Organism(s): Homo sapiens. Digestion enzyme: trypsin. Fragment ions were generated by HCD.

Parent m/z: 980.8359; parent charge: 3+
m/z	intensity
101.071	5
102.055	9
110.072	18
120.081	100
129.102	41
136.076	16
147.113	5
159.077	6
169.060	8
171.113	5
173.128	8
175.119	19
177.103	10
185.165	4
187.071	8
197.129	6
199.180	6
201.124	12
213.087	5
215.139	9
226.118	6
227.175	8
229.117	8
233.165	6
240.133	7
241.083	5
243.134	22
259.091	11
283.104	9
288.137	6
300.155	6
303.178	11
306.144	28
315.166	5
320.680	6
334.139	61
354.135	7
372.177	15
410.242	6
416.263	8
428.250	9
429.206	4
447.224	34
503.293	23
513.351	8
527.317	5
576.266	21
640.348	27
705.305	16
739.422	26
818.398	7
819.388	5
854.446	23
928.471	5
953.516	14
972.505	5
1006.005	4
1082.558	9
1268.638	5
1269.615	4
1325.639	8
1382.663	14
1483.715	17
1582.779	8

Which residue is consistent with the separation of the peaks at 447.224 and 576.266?
Observed difference: 129.042. Matching residue: glutamate (E). Residue mass: 129.043.

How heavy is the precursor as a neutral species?
The calculation (m/z − 1.00728) × 3 returns 2939.486 Da.

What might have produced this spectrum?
{"(+42.01)-SGFLEELLGEKLVTGGGEEVDVHSLGAR": "99%"}

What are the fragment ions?
- y1, 175.119
- y3, 303.178
- y4, 416.263
- y5, 503.293
- y6, 640.348
- y6^2, 320.680
- y7, 739.422
- y8, 854.446
- y9, 953.516
- y10, 1082.558
- y13, 1325.639
- y14, 1382.663
- y15, 1483.715
- y16, 1582.779
- b2, 187.071
- b3, 334.139
- b4, 447.224
- b5, 576.266
- b6, 705.305
- b7, 818.398
- b2-18, 169.060
- a1, 102.055
- a2, 159.077
- a3, 306.144
- int. LG, 171.113
- int. VT-28, 173.128
- int. LL-28, 199.180
- int. VT, 201.124
- int. LE-28, 215.139
- int. LL, 227.175
- int. EV, 229.117
- int. EE-18, 241.083
- int. LE, 243.134
- int. EE, 259.091
- int. LGE, 300.155
- int. GEK, 315.166
- int. LEE, 372.177
- int. LGEK, 428.250
- immonium H, 110.072
- immonium F, 120.081